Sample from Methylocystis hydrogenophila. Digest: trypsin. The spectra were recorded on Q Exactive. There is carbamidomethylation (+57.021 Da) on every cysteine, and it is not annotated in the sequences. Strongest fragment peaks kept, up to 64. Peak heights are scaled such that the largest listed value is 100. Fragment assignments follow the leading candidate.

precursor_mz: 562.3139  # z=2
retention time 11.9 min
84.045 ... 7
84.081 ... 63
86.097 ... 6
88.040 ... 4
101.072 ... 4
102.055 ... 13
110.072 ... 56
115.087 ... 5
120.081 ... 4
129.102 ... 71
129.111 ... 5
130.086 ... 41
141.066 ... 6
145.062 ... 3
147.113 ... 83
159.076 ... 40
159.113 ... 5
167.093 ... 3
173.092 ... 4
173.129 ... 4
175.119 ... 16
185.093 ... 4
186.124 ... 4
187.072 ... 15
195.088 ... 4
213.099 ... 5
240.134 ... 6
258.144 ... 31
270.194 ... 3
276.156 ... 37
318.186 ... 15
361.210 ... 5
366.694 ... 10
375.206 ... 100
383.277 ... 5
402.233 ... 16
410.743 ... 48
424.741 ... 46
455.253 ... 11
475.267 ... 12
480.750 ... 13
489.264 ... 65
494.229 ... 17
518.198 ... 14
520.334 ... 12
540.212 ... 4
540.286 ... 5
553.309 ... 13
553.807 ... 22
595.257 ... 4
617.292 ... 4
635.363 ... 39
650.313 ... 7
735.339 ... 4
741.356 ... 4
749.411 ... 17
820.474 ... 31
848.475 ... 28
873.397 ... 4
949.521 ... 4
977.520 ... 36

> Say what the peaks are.
y1 +K at 147.113, y2 +E at 276.156, y4 +NV at 489.264, y6 +HD at 741.356, b2 +RI at 270.194, b3 +I at 383.277, b4 +H at 520.334, b5 +D at 635.363, b5++ at 318.186, b6 +N at 749.411, b6++ at 375.206, b7 +V at 848.475, b7++ at 424.741, b8 +E at 977.520, y1-H2O at 129.102, y1-NH3 at 130.086, y2-H2O at 258.144, y8-H2O at 949.521, b6-NH3++ at 366.694, b8-NH3++ at 480.750, a1 at 129.111, a7 at 820.474, precursor-H2O++ at 553.309, precursor-NH3++ at 553.807, Imm-E-H2O at 84.045, Imm-K-NH3 at 84.081, Imm-L/I at 86.097, Imm-D at 88.040, Imm-E at 102.055, Imm-H at 110.072

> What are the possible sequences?
RIIHDNVEK
Reliability: very strong, 99%
Also possible: -

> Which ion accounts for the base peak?
Peak m/z 375.206 -> b6++: the first 6 residues (RIIHDN), charge 2+.

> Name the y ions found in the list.
y1, y2, y4 and y6.